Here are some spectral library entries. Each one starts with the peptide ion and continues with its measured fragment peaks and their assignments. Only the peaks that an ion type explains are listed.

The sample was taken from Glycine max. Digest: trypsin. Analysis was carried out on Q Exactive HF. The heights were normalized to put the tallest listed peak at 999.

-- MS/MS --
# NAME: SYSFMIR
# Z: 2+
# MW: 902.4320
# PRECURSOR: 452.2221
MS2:
86.097 : 626 immonium L/I
104.053 : 46 immonium M
112.087 : 23 immonium R-NH3
120.081 : 467 immonium F
136.075 : 387 immonium Y
158.092 : 42 y1-NH3
175.119 : 236 y1
207.113 : 57 SF-CO internal
217.136 : 22 MI-CO internal
223.107 : 999 a2
235.107 : 94 SF internal
245.132 : 18 MI internal
251.102 : 80 b2
271.175 : 63 y2-NH3
288.204 : 39 y2
320.126 : 19 b3-H2O
366.147 : 44 SFM internal
419.242 : 91 y3
566.309 : 96 y4
635.330 : 19 y5-H2O
653.342 : 352 y5
Confidence: 0.99

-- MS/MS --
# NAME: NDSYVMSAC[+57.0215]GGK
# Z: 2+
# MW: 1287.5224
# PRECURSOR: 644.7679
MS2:
129.103 : 947 y1-H2O
130.086 : 207 y1-NH3
133.043 : 118 immonium C(cam)
136.076 : 581 immonium Y
147.113 : 578 y1
202.083 : 117 a2
213.050 : 131 b2-NH3
230.077 : 999 b2
261.156 : 366 y3
299.099 : 737 b3-H2O
317.108 : 137 b3
421.185 : 535 y4
492.224 : 113 y5
579.254 : 529 y6
809.354 : 444 y8
Confidence: 0.99

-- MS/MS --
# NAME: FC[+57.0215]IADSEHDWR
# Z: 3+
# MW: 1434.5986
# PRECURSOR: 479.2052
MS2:
102.055 : 21 immonium E
110.072 : 75 immonium H
120.081 : 999 immonium F
133.043 : 57 immonium C(cam)
157.134 : 65 IA-CO internal
158.092 : 19 y1-NH3
159.077 : 15 AD-CO internal
159.092 : 53 immonium W
175.119 : 73 y1
185.128 : 28 IA internal
187.071 : 22 AD internal
246.127 : 272 C[+57.0215]I-CO internal
253.093 : 31 HD internal
274.124 : 35 C[+57.0215]I internal
280.110 : 34 a2
307.145 : 63 y4^2
308.106 : 70 b2
344.172 : 15 y2-NH3
345.158 : 15 C[+57.0215]IA internal
361.198 : 386 y2
415.183 : 48 y6^2
469.169 : 23 DSEH internal
472.695 : 31 y7^2
476.225 : 53 y3
499.209 : 15 y8-H2O^2
508.214 : 61 y8^2
564.758 : 25 y9^2
613.283 : 83 y4
742.328 : 30 y5
829.359 : 93 y6
944.384 : 74 y7
1015.419 : 126 y8
Confidence: 0.99